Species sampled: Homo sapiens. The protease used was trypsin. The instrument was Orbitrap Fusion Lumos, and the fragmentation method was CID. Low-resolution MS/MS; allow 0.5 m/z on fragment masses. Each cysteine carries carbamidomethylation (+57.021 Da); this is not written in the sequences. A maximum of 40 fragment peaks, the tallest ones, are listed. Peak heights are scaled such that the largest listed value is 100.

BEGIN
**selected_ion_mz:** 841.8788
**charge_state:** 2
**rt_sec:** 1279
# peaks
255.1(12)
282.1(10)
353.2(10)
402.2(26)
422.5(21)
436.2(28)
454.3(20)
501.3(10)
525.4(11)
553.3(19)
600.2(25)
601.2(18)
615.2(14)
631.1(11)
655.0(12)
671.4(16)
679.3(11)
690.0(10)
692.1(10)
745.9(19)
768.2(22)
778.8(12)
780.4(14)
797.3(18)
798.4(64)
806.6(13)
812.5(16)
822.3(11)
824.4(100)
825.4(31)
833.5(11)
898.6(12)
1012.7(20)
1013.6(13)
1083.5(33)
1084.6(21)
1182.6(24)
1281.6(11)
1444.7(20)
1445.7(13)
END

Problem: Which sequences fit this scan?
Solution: THM[Dioxidation]VVANTMEDFQK
Estimated confidence: 90%

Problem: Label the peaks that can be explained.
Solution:
402.2,b(3)
422.5,y(3)
501.3,b(4)
600.2,b(5)
671.4,b(6)
780.4,y(6)-17
797.3,y(6)
898.6,y(7)
1012.7,y(8)
1013.6,y(8) iso1
1083.5,y(9)
1084.6,y(9) iso1
1182.6,y(10)
1281.6,y(11)
1444.7,y(12)
1445.7,y(12) iso1